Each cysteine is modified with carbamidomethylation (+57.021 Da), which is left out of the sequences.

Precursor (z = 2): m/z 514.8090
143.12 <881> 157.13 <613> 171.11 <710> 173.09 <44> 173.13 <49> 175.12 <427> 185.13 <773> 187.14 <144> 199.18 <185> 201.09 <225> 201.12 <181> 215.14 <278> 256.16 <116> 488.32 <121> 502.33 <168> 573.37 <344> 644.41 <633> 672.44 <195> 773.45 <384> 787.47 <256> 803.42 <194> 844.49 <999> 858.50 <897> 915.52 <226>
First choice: LAAQ(+0.98)AATLLR
Reliability: very high, 99%
Modified residues: deamidation on Q4
Calculated monoisotopic mass: 1027.6026 Da
Mass error: +0.8 ppm
Explained intensity: 59%
Backbone bonds with an ion: 7 of 9
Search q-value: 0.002
Measured neutral mass: 1027.603 Da
Identified fragments:
y1	175.12
y4	502.33
y5	573.37
y6	644.41
y7	773.45
y8	844.49
y9	915.52
b2	185.13
b3	256.16
a2	157.13
AT internal	173.09
TL-CO internal	187.14
AQ(+0.98) internal	201.09
TL internal	215.14

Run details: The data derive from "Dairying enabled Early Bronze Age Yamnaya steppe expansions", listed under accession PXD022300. Sample details: organism: Homo sapiens; material: dental calculus (ancient). For digestion, trypsin was used. Spectra from Q Exactive HF.